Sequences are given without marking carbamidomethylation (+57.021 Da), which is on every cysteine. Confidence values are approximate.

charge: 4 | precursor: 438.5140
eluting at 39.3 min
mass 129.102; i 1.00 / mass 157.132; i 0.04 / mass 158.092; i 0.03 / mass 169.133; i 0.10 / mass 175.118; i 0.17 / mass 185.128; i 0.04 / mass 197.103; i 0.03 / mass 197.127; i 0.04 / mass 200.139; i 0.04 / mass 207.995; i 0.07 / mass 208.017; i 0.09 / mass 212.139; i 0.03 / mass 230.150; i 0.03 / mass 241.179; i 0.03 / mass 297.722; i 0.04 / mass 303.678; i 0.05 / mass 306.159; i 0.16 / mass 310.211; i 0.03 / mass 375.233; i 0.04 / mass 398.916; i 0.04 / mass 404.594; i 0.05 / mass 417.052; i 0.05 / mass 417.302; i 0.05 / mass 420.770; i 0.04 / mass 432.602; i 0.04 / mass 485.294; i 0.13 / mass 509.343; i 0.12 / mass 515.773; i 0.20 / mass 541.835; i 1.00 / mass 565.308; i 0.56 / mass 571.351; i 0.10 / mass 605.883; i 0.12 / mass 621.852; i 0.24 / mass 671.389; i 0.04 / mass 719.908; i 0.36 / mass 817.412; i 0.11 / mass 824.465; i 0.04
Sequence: IAKPVIVGRPSVVEMR (high, 99%)
PTMs: none | Molecular formula: C78H139N23O20S | Calculated monoisotopic mass: 1750.0287 Da | Error: -1.1 ppm | Share of listed intensity explained: 40% | Cleavages seen: 9 of 15 | Measured neutral mass: 1750.027 Da
Peak annotations: 157.13 -> a2, 158.09 -> y1-NH3, 175.12 -> y1, 185.13 -> b2, 197.13 -> b4-NH3++, 306.16 -> y2, 310.21 -> internal-PVI, 509.34 -> b5, 515.77 -> y9++, 565.31 -> y10++, 621.85 -> y11++, 671.39 -> y12++, 719.91 -> y13++, 817.41 -> y7

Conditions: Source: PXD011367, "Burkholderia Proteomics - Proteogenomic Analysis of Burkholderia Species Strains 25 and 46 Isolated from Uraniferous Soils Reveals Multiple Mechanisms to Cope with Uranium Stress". This sample is of Burkholderia sp. H5.7(2011) origin. Conditions of this sample: strain: SRS-46; genome: SAMN08567954; material: cells; treatment: uranyl nitrate; dose: 1000 µM uranium; time: 1 day; medium: 4 M medium with 0.04% yeast extract. Enzymatic digestion was performed using trypsin. Instrument = Q Exactive.